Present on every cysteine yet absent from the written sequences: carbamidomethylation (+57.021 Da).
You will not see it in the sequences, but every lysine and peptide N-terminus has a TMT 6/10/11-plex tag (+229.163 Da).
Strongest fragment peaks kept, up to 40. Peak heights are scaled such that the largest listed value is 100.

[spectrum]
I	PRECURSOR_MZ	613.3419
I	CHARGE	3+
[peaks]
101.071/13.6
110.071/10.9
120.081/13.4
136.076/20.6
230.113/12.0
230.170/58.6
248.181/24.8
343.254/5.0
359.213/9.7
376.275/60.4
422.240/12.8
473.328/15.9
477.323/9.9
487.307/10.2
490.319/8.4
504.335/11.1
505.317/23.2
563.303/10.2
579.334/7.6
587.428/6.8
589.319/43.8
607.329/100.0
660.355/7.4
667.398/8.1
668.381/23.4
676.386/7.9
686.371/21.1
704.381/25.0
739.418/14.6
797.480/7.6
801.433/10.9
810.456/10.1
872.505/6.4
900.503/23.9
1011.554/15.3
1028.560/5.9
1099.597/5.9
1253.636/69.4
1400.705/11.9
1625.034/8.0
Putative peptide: EFTPPVQAAYQ[Deamidated]K
Probability: 98%
Mods: deamidation on Q11
Calculated mass: 1837.0027 Da
Precursor error: +0.6 ppm
Explained intensity: 69%
Cleavages seen: 10 of 11
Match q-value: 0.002
Source protein: Hemoglobin subunit beta (HBB, P68871)
Taxon: Homo sapiens
Neutral mass: 1837.004 Da
Order taken from the database: F2-T3
Ion assignments: imm Q 101.071, imm F 120.081, imm Y 136.076, intact tag 230.170, b1 359.213, y1 376.275, int. PPVQ 422.240, y2-H2O 487.307, y2 505.317, a3 579.334, b3-H2O 589.319, b3 607.329, y3 668.381, a4 676.386, b4-H2O 686.371, b4 704.381, y4 739.418, b5 801.433, y5 810.456, a6 872.505, b6 900.503, b7 1028.560, b8 1099.597

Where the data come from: Species: Homo sapiens. Recorded for this sample: material: esophageal biopsy; multiplexed: Barrett's esophagus, paired adjacent normal and non-Barrett's control biopsies. The proteins had been digested by trypsin. MS used: Q Exactive HF-X. Note that fragments of known charge are reported as if singly charged.